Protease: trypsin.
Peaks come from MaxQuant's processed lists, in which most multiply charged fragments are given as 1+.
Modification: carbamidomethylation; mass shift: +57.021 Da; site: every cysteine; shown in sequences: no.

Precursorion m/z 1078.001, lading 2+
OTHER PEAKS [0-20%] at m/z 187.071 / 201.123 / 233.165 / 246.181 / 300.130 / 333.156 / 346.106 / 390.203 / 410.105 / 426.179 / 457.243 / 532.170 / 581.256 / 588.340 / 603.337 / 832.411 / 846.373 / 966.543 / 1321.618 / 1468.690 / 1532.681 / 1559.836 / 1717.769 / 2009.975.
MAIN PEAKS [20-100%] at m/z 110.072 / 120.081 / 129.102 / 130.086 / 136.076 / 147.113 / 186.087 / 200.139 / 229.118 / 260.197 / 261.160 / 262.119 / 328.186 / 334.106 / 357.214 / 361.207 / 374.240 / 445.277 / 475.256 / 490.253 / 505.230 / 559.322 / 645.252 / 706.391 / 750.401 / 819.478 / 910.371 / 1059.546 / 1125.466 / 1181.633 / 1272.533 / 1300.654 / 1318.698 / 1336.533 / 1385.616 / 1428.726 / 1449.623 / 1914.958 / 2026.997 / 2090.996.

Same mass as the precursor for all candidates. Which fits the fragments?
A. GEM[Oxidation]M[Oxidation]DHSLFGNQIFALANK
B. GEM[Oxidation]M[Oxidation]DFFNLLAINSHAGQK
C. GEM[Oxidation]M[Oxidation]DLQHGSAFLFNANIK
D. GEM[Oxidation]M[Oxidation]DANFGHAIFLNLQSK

C, which is GEM[Oxidation]M[Oxidation]DLQHGSAFLFNANIK. Totals of matched b and y ions: 6 for A, 4 for B, 15 for C and 4 for D.

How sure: firm
What each peak is:
- immonium H, 110.072
- immonium F, 120.081
- y1-H2O, 129.102
- y1-NH3, 130.086
- y1, 147.113
- internal NA, 186.087
- b2, 187.071
- internal DL-CO, 201.123
- internal DL, 229.118
- internal FL-CO, 233.165
- y2, 260.197
- internal FL, 261.160
- internal FN, 262.119
- internal NAN, 300.130
- internal FNA, 333.156
- b3, 334.106
- y3-NH3, 357.214
- y3, 374.240
- internal M[Oxidation]M[Oxidation]D, 410.105
- y4, 445.277
- b5-CH4SO, 532.170
- y5, 559.322
- b6-CH4SO, 645.252
- y6, 706.391
- y7, 819.478
- b8-CH4SO, 910.371
- y8, 966.543
- b11-CH4SO, 1125.466
- y11, 1181.633
- b12-CH4SO, 1272.533
- y12, 1318.698
- b12, 1336.533
- b13-CH4SO, 1385.616
- y13-H2O, 1428.726
- b13, 1449.623
- b14-CH4SO, 1532.681
- y14, 1559.836
- b16-CH4SO, 1717.769